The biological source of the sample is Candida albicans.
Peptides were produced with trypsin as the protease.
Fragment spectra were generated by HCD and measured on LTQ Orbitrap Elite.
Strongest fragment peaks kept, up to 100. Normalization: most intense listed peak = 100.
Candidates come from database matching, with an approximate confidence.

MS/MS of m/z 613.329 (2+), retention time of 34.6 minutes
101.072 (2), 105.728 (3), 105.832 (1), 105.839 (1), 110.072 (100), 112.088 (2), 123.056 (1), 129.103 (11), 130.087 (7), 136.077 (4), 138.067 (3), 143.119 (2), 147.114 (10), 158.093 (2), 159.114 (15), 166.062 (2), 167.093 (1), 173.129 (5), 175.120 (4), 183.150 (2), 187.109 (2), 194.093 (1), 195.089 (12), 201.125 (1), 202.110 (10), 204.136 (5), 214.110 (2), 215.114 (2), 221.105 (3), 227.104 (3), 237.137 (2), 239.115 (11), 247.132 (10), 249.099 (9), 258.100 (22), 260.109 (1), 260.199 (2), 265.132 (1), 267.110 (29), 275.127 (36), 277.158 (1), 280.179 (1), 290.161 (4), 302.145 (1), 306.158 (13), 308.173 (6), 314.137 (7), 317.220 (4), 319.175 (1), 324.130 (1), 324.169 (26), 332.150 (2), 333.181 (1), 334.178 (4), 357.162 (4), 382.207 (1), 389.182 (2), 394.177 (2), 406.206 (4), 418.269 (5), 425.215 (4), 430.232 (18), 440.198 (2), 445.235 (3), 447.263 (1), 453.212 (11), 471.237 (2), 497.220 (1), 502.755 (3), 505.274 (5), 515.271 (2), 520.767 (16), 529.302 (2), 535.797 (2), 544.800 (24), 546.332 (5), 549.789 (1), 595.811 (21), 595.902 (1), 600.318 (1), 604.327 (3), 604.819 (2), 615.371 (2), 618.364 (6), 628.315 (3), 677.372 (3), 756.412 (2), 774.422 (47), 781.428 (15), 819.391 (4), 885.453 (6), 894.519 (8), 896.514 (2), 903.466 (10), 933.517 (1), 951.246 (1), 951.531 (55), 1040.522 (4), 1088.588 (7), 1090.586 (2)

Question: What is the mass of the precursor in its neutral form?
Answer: The expression (m/z − 1.00728) × 2 evaluates to 1224.643 Da.

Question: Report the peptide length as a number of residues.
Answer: It has 11 residues.

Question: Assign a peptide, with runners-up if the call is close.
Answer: HHGIYLVSSGR
Assignment confidence: almost certain, 99%

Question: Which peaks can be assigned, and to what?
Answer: 110.072: immonium H, 951.531: y9, 275.127: b2, 544.800: y10²⁺, 781.428: y7, 195.089: internal HG, 247.132: a2, 894.519: y8, 314.137: b3-H2O, 1088.588: y10, 308.173: internal HGI, 618.364: y6, 505.274: y5, 334.178: internal GIY, 175.120: y1, 136.077: immonium Y, 406.206: y4, 604.327: precursor-H2O²⁺, 445.235: b4, 332.150: b3, 158.093: y1-NH3, 535.797: y10-H2O²⁺, 471.237: internal HGIY, 215.114: y2-NH3, 389.182: y4-NH3, 604.819: precursor-NH3²⁺, 112.088: immonium R-NH3, 302.145: y3-NH3, 319.175: y3, 447.263: internal GIYL, 277.158: internal IY, 933.517: y9-H2O, 167.093: internal HG-CO, 382.207: y7-H2O²⁺
Likely co-fragmented peptide: SVHEPMQTGLK (2+), giving 147.114: y1, 187.109: b2, 260.199: y2, 317.220: y3, 324.169: b3, 418.269: y4, 453.212: b4, 546.332: y5, 677.372: y6, 774.422: y7, 903.466: y8, 1040.522: y9